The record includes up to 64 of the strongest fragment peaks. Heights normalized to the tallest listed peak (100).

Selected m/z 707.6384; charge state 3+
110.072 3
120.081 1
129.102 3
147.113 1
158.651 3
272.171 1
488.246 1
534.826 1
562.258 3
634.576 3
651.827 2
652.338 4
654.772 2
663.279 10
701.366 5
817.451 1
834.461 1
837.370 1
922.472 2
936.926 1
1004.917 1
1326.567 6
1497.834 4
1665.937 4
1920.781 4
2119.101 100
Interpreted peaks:
272.171  y2
488.246  y4
837.370  y7
1920.781  y17
120.081  immonium F
What it could be:
1. LSSSDRYSDASDDSFSEPR - 60%

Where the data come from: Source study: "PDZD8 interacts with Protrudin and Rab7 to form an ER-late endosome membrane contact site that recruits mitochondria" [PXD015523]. The sample was obtained from Homo sapiens. Experimental condition: strain: HCT116; material: cells; treatment: DSP crosslinking; extract: immunoprecipitation, on-bead tryptic digest. The protease used was trypsin. The data come from Q Exactive Plus. Processing: isotope clusters collapsed and converted to charge 1; other peaks left as measured.